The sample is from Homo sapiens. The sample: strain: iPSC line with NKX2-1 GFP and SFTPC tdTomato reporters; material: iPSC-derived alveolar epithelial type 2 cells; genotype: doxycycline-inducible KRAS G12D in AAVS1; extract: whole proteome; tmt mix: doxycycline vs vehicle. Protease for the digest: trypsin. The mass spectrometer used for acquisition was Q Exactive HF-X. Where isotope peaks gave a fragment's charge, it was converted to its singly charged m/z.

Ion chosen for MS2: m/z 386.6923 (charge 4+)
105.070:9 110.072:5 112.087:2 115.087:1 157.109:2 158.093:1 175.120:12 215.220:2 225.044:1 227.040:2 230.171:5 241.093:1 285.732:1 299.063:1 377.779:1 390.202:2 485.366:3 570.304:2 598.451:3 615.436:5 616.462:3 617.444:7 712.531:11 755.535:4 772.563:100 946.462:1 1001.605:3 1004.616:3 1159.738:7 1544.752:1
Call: (tmt)-C(cam)AHEEDRLER (fairly confident, 90%)
Modified residues: a TMT 6/10/11-plex tag on the N-terminus and carbamidomethylation on C1; Molecular formula: C59[13C]4H103N20[15N]O22S; Precursor error: -0.7 ppm; Bond coverage: 3 of 9; Species: Homo sapiens; Neutral mass: 1542.740 Da
Peak assignments: [(110.072, "immonium H"), (112.087, "immonium R-NH3"), (157.109, "y1-H2O"), (158.093, "y1-NH3"), (175.120, "y1"), (230.171, "tag ion"), (390.202, "b1"), (570.304, "a3"), (946.462, "y7")]